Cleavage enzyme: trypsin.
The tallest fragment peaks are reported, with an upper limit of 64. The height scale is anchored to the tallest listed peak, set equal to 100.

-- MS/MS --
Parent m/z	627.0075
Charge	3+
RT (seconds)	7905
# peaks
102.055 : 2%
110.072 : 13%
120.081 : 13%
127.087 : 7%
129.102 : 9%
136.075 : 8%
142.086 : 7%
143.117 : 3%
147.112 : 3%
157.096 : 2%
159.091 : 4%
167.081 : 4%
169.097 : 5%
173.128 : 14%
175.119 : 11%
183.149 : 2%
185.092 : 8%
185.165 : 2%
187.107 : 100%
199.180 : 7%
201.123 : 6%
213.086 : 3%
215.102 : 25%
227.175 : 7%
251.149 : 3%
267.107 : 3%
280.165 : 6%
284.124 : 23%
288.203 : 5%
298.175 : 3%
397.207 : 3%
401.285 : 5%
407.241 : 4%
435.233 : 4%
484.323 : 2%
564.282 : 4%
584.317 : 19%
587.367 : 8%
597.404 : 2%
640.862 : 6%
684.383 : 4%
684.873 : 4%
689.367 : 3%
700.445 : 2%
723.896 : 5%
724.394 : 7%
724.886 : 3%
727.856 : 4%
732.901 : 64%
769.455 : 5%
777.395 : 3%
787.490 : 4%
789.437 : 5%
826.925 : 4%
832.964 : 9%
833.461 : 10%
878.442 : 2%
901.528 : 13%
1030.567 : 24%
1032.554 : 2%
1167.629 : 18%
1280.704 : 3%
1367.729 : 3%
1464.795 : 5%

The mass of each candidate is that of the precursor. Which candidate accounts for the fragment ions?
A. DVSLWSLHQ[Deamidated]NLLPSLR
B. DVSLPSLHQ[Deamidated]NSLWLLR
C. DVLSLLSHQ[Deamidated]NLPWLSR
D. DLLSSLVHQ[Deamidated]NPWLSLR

B fits best. b and y ions with a match: 7 for A, 19 for B, 5 for C and 2 for D.

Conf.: 95%
Annotated peaks: H immonium at 110.072; int PS-CO at 157.096; W immonium at 159.091; int PS-H2O at 167.081; int SL-CO at 173.128; y1 at 175.119; int PS at 185.092; a2 at 187.107; int LL-CO at 199.180; int SL at 201.123; b2 at 215.102; int LL at 227.175; int LH at 251.149; int HQ[Deamidated] at 267.107; int SLP-H2O at 280.165; b3-H2O at 284.124; y2 at 288.203; int SLP at 298.175; b4-H2O at 397.207; y3 at 401.285; int PSLH at 435.233; y9++ at 584.317; y4 at 587.367; y10++ at 640.862; y11++ at 684.383; y5 at 700.445; y12-H2O++ at 723.896; y12-NH3++ at 724.394; y12++ at 732.901; y6 at 787.490; y13++ at 789.437; y14++ at 832.964; y14++ M+1 at 833.461; y7 at 901.528; y8 at 1030.567; y9 at 1167.629; y10 at 1280.704; y11 at 1367.729; y12 at 1464.795